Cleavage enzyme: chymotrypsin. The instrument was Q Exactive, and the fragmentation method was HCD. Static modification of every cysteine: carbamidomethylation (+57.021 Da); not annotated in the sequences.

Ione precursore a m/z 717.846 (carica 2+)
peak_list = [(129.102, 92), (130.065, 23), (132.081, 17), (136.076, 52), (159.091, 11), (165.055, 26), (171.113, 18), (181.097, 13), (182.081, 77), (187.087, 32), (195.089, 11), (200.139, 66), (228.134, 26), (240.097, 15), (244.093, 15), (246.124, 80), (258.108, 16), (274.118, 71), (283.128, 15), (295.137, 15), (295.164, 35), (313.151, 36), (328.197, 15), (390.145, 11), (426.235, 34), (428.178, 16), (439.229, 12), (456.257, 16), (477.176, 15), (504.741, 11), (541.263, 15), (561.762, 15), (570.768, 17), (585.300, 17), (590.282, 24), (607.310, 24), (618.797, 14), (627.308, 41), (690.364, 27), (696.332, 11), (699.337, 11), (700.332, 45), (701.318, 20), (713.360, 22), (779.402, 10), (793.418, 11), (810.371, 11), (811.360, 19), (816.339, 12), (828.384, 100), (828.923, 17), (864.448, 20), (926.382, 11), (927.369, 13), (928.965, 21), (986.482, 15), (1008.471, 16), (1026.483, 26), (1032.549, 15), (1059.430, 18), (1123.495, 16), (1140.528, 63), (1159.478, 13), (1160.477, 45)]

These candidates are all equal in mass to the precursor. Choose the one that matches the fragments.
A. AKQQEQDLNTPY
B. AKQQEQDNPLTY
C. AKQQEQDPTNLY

(C)

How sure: near certain
Fragment ions:
Imm-Y 136.076
y1 182.081
b2 200.139
internal NL 228.134
internal QE-H2O 240.097
internal QD 244.093
internal QE 258.108
internal PTN-H2O 295.137
y2 295.164
internal PTN 313.151
b3 328.197
internal PTNL 426.235
internal DPTN 428.178
b4-NH3 439.229
b4 456.257
b9-H2O^2+ 504.741
b10-H2O^2+ 561.762
b10^2+ 570.768
b5 585.300
y5-NH3 590.282
y5 607.310
b11-NH3^2+ 618.797
b11^2+ 627.308
b6-NH3 696.332
b6 713.360
b7-H2O 810.371
b7-NH3 811.360
b7 828.384
b9-H2O 1008.471
b9 1026.483
b10-NH3 1123.495
b10 1140.528